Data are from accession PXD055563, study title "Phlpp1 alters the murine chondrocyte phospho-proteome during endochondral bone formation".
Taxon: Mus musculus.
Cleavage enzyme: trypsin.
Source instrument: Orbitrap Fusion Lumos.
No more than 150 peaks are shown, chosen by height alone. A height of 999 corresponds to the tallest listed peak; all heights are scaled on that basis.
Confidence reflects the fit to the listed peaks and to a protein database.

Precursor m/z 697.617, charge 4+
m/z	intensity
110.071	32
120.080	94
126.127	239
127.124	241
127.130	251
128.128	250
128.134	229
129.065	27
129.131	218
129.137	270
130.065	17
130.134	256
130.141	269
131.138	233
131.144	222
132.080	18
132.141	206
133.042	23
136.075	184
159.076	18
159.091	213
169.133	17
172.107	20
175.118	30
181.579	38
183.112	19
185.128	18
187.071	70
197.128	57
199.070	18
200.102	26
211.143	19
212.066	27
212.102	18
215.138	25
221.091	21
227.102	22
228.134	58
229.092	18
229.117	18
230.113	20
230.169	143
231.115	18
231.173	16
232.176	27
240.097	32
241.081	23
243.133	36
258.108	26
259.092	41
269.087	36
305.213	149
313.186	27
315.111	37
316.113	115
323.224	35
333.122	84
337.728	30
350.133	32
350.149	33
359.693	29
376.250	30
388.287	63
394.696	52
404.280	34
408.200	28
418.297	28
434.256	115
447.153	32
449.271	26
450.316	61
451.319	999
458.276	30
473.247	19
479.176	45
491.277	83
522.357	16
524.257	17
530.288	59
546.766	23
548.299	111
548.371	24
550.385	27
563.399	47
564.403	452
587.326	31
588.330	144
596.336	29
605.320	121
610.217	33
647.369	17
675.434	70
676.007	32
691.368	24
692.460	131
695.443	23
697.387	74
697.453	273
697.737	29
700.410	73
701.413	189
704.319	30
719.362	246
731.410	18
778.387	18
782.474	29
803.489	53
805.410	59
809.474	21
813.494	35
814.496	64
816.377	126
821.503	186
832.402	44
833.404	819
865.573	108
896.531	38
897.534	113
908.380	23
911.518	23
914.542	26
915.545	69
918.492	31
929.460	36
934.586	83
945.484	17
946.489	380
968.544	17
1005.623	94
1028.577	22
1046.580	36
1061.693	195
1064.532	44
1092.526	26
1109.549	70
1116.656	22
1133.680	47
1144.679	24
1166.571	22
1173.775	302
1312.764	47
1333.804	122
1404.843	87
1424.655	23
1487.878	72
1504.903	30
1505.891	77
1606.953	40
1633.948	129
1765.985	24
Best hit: [TMTpro]-EGGGNNLYGEEMVQALEQLK[TMTpro]
Assignment confidence: 99%
Modifications: a TMTpro tag on the N-terminus and a TMTpro tag on K20 | Elemental formula: C108[13C]14H197N27[15N]4O40S | Monoisotopic mass: 2786.4406 Da | Bonds covered: 17 of 19 | Order not shown by the fragments: M12-V13
Labelled peaks:
451.319: y1
564.403: y2
692.460: y3
821.503: y4
934.586: y5
1005.623: y6
1133.680: y7
434.256: b1
491.277: b2
548.299: b3
605.320: b4
719.362: b5
833.404: b6
946.489: b7
1109.549: b8
1166.571: b9
1424.655: b11
675.434: y3-NH3
803.489: y4-H2O
1116.656: y7-NH3
530.288: b3-H2O
816.377: b6-NH3
929.460: b7-NH3
1092.526: b8-NH3
691.368: a5
805.410: a6
918.492: a7
159.076: GE-CO internal
172.107: QA-CO internal
185.128: AL internal
187.071: GE internal
200.102: QA internal
215.138: LE-CO internal
221.091: YG internal
228.134: NL internal
229.092: NN internal
230.113: EQ-CO internal
231.115: MV internal
240.097: EQ-H2O internal
241.081: EE-H2O internal
243.133: LE internal
258.108: EQ internal
259.092: EE internal
313.186: QAL internal
316.113: GEE internal
350.133: YGE internal
447.153: GEEM internal
479.176: YGEE internal
136.075: immonium Y
305.213: whole tag
126.127: reporter
127.124: reporter
127.130: reporter
128.128: reporter
128.134: reporter
129.131: reporter
129.137: reporter
130.134: reporter
130.141: reporter
131.138: reporter
131.144: reporter
132.141: reporter
Looks chimeric with: [TMTpro]-AGK[TMTpro]PVIC[Carbamidomethyl]ATQMLESMIK[TMTpro] [z=4] - y3 695.443, y4 782.474, b3 865.573, y5 911.518, b5 1061.693, b11 1765.985